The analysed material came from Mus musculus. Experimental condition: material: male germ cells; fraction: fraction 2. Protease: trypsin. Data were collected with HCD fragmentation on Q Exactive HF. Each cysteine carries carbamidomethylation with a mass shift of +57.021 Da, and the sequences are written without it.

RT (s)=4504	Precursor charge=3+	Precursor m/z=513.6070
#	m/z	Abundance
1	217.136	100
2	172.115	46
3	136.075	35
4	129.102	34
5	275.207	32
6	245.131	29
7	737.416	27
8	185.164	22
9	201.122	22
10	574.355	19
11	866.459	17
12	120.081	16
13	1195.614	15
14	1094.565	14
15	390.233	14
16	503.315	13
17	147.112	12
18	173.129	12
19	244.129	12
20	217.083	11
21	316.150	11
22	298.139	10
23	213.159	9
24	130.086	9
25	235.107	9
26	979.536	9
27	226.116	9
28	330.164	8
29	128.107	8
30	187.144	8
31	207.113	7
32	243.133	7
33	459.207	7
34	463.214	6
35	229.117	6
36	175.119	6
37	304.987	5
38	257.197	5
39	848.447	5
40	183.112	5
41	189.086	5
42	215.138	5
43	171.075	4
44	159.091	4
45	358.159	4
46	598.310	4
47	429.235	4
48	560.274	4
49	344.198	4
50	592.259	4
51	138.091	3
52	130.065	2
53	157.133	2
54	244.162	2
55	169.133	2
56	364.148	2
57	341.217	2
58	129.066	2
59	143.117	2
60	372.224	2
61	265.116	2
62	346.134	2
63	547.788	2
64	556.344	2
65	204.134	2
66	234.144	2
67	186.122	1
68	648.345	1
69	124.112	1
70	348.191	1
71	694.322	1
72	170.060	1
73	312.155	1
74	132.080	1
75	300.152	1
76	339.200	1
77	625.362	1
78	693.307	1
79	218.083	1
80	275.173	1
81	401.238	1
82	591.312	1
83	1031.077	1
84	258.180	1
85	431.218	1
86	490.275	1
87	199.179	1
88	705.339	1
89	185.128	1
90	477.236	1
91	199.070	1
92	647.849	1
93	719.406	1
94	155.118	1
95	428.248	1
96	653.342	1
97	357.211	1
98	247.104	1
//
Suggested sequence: MLVTDLEYALDKK [0.99]
Modifications: none
Calculated mass: 1537.8062 Da
Precursor error: -4.6 ppm
Cleavages seen: 11 of 12
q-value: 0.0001
Protein: Nonsense-mediated mRNA decay factor SMG7 (Smg7, Q5RJH6)
Species: Mus musculus
Precursor neutral mass: 1537.799 Da
Stretches of unproven order: M1-L2
Peak identities:
217.136	a2+
136.075	immonium Y
129.102	y1-H2O+
275.207	y2+
245.131	b2+
737.416	y6+
185.164	int LV-CO
201.122	int VT
574.355	y5+
866.459	y7+
1195.614	y10+
1094.565	y9+
390.233	y3+
503.315	y4+
147.112	y1+
173.129	int VT-CO
244.129	int DK
217.083	int TD
316.150	int VTD
298.139	int VTD-H2O
213.159	int LV
130.086	y1-NH3+
235.107	int YA
979.536	y8+
330.164	int TDL
207.113	int YA-CO
243.133	int LE
459.207	int TDLE
463.214	int YALD
229.117	int DL
257.197	y2-H2O+
848.447	y7-H2O+
183.112	int VT-H2O
189.086	int TD-CO
215.138	int LE-CO
358.159	int DLE
598.310	y10++
429.235	int LVTD
560.274	b5+
344.198	b3+
157.133	int AL-CO
364.148	int EYA
372.224	y3-H2O+
547.788	y9++
556.344	y5-H2O+
648.345	y11++ isotope
348.191	int YAL
312.155	int TDL-H2O
300.152	int ALD
258.180	y2-NH3+
490.275	y8++
185.128	int AL
477.236	int LEYA
199.070	int TD-H2O
647.849	y11++
719.406	y6-H2O+
428.248	int ALDK
357.211	int LDK